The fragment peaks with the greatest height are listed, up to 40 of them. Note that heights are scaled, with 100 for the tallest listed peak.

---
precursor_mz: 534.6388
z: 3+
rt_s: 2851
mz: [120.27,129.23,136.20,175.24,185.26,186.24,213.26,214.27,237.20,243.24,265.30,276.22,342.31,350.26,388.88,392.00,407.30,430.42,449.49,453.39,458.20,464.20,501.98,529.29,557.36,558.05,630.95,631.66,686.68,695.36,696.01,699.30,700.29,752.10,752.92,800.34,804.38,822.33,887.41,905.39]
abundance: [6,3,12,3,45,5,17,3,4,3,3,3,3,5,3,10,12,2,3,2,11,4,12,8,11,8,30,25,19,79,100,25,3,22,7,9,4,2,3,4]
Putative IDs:
  VIEFSEDKIRIPR | 99%
Chemical formula: C72H120N20O21
Theoretical neutral mass: 1600.8937 Da
Error: +0.5 ppm
Bond coverage: 7 of 12
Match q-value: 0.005
Precursor neutral mass: 1600.895 Da
Residues whose order the peaks leave open: S5-E6, K8-P12
Interpreted peaks:
695.36 → y11++
185.26 → a2
630.95 → y10++
752.10 → y12++
686.68 → y11-H2O++ or y11-NH3++
213.26 → b2
501.98 → y12+++
557.36 → y9++
392.00 → y6++
120.27 → imm(F)
342.31 → b3
175.24 → y1
449.49 → y7++

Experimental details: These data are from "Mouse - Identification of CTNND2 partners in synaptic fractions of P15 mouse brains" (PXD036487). The biological material was derived from Mus musculus. The protein sample was treated with trypsin for digestion. Instrument used: Orbitrap Fusion. Fragmentation used: HCD. Fragment tolerance: 0.5 m/z.